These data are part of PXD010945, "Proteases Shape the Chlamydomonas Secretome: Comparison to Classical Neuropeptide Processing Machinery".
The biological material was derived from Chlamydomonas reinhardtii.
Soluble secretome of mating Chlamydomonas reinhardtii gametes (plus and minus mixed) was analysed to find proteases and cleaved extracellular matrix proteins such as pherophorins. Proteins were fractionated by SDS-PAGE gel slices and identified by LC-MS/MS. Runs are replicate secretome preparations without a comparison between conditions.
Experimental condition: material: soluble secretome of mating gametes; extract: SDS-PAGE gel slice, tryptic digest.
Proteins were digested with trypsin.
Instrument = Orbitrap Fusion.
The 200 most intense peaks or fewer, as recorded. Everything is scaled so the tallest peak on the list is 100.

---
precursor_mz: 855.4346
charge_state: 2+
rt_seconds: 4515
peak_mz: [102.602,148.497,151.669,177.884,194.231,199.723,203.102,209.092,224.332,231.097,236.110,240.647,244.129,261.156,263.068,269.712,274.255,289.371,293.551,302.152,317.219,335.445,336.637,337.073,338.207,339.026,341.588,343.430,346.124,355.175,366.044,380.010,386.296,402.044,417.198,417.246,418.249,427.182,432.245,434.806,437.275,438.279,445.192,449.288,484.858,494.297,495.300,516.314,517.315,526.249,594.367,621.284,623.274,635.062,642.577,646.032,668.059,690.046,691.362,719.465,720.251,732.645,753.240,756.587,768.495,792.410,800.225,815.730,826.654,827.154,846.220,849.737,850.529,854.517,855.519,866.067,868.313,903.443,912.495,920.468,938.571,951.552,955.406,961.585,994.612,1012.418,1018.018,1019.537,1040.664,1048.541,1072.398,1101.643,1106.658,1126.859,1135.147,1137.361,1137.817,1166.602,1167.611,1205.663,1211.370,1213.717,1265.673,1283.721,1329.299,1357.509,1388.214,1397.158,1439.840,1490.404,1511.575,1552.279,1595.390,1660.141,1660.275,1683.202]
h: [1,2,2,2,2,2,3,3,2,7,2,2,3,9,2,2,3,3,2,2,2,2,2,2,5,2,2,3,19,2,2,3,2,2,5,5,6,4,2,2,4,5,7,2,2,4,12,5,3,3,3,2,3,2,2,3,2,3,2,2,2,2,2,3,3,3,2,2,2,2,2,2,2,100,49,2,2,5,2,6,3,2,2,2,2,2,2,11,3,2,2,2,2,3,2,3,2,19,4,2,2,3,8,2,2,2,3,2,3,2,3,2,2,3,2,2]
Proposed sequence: TEDVVFVQTTSADVAK
Assignment confidence: 0.99
Other contenders: none
PTMs: none
Elemental formula: C74H120N18O28
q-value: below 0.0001
Taxon: Chlamydomonas reinhardtii
Measured neutral mass: 1708.855 Da
Peak labels: 203.102 is a2; 231.097 is b2; 317.219 is y3; 346.124 is b3; 417.198 is a4; 427.182 is b4-H2O; 432.245 is y4; 445.192 is b4; 526.249 is b5-H2O; 691.362 is y7; 792.410 is y8; 903.443 is y9-NH3; 920.468 is y9; 1019.537 is y10; 1166.602 is y11; 1167.611 is y11 iso1; 1265.673 is y12